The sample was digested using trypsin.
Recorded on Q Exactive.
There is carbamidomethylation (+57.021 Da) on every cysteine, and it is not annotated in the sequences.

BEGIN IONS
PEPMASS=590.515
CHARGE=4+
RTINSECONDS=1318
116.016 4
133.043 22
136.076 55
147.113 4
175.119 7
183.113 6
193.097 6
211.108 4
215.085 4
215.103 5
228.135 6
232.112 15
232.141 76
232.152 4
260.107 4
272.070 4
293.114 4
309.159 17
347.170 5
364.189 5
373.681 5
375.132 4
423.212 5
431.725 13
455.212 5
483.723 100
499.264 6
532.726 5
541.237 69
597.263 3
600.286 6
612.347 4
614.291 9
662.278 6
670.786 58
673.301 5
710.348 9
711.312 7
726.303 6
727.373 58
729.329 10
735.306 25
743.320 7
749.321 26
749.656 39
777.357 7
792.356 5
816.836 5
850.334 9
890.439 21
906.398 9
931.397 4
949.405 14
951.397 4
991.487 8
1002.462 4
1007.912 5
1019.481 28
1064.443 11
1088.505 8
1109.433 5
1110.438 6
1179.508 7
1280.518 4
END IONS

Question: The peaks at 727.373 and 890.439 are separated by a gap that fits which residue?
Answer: A gap of 163.066 fits tyrosine (Y), residue mass 163.063.

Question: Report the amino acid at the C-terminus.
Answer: R = arginine.

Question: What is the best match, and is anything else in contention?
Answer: LNDRLDYECVDGYENRDGR
Confidence: 0.99
Close rivals: none in contention

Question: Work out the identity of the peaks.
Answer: 133.043 immonium C(cam); 136.076 immonium Y; 175.119 y1; 211.108 b2-NH3; 215.103 VD internal; 228.135 b2; 232.112 CV-CO internal; 232.141 y2; 260.107 CV internal; 293.114 YE internal; 309.159 y5^2; 347.170 y3; 364.189 b6^2; 373.681 y6^2; 375.132 CVD internal; 455.212 y7^2; 483.723 y8^2; 499.264 b4; 532.726 y9-NH3^2; 541.237 y9^2; 600.286 y5-NH3; 612.347 b5; 662.278 y11-NH3^2; 670.786 y11^2; 710.348 b6-NH3; 711.312 y17^3; 726.303 y12-H2O^2; 727.373 b6; 729.329 y6-NH3; 735.306 y12^2; 749.321 y18^3; 749.656 y18^3 13C; 816.836 y13^2; 890.439 b7; 949.405 y8-NH3; 991.487 a8; 1002.462 b8-NH3; 1019.481 b8; 1179.508 b9

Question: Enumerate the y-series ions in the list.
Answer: y1, y2, y3, y5, y6, y7, y8, y9, y11, y12, y13, y17 and y18.

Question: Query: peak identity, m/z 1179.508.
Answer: It is b9 at m/z 1179.508: the first 9 residues (LNDRLDYEC), charge 1+.

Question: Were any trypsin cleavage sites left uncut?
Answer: Cleavage was missed after R4 and R16, for a total of 2.

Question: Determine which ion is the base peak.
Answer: m/z 483.723 is assigned as y8^2, that is, the last 8 residues (GYENRDGR), charge 2+.